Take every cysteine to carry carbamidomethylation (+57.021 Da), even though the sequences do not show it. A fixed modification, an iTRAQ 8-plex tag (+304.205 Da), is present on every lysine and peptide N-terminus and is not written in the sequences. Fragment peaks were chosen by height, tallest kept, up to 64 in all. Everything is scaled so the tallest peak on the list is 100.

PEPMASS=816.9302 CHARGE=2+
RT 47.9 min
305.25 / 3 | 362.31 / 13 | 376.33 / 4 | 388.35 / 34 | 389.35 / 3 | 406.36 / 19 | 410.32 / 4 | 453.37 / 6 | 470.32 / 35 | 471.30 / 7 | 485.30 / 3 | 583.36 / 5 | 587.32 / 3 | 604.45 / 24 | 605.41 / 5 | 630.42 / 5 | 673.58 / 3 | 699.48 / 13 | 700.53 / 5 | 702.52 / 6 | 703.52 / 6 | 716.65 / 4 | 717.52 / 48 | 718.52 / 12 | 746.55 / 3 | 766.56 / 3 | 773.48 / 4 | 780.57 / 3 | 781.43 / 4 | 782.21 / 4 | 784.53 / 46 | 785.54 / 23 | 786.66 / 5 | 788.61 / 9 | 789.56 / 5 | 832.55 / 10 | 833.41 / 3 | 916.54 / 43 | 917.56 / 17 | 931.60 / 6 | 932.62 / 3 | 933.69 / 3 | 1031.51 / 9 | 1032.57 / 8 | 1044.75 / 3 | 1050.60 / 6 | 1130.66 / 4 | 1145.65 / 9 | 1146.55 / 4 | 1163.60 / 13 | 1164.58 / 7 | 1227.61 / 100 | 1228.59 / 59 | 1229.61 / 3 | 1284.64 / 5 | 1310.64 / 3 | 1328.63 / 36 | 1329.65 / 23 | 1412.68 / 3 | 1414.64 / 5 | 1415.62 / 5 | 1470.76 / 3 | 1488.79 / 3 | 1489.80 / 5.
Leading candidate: TPVDDW[Dioxidation]IPPTR
Confidence: 90%
Next best: n/a
Mods: dioxidation on W6
Molecular formula: C66[13C]7H113N18[15N]O23
Theoretical neutral mass: 1631.8462 Da
Explained intensity: 56%
Cleavages seen: 7 of 10
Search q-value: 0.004
Source protein: E3 ubiquitin/ISG15 ligase TRIM25 (Trim25, Q6P7B3)
Precursor neutral mass: 1631.846 Da
Ions assigned: {"406.36": "b1", "453.37": "y4-NH3", "470.32": "y4", "471.30": "y4 13C", "485.30": "b2-H2O", "583.36": "y5", "699.48": "b4-H2O", "700.53": "b4-H2O 13C", "717.52": "b4", "718.52": "b4 13C", "832.55": "b5", "833.41": "b5 13C", "916.54": "y7", "917.56": "y7 13C", "1031.51": "y8", "1050.60": "b6", "1130.66": "y9", "1145.65": "b7-H2O", "1146.55": "b7-H2O 13C", "1163.60": "b7", "1164.58": "b7 13C", "1227.61": "y10", "1228.59": "y10 13C"}

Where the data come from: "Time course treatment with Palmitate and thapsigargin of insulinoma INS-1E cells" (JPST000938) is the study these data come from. The origin of the sample is Rattus rattus. Conditions of this sample: material: INS-1E insulinoma cells; strain: INS-1E. Enzyme used for proteolysis: trypsin. The instrument was LTQ Orbitrap Velos, and the fragmentation method was CID. Fragment m/z values are accurate only to about 0.5.